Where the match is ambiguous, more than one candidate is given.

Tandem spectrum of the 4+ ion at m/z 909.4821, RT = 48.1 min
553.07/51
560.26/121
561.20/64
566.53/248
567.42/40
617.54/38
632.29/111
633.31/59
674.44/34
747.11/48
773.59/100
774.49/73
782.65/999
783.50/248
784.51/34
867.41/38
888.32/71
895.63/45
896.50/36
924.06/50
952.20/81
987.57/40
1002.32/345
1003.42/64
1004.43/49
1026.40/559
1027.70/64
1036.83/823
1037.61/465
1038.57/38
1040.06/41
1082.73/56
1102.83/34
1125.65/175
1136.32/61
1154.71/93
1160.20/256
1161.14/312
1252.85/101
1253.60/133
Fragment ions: 632.29 (y5), 617.54 (y8++), 1036.83 (y16++), 1252.85 (y20++), 560.26 (b3), 566.53 (b6++), 674.44 (b8++), 782.65 (b10++), 895.63 (b12++), 952.20 (b13++), 1002.32 (b21+++), 1125.65 (b24+++), 1154.71 (b25+++), 773.59 (b10-H2O++), 633.31 (y5 M+1)
Rank 1: (tmt)-TNDVK(tmt)DSETDPELVITGEEK(tmt)DIQESR, 99%
Modified residues: a TMT 6/10/11-plex tag on the N-terminus, a TMT 6/10/11-plex tag on K5 and a TMT 6/10/11-plex tag on K20 | Monoisotopic mass: 3633.8830 Da | Mass error: +4.5 ppm | Protein: Transport and Golgi organization protein 1 homolog (Mia3, Q8BI84) | Stretches of unproven order: T1-D3, V4-D6, S7-E8, T9-D10, P11-E12, V14-E18, E19-D21, I22-E24

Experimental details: organism=Mus musculus. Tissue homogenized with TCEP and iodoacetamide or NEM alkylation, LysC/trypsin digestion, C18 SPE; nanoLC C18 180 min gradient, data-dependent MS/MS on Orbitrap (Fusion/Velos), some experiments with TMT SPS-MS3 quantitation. The proteins had been digested by trypsin. Acquired on LTQ Orbitrap Velos with CID. Low-resolution MS/MS; allow 0.5 m/z on fragment masses.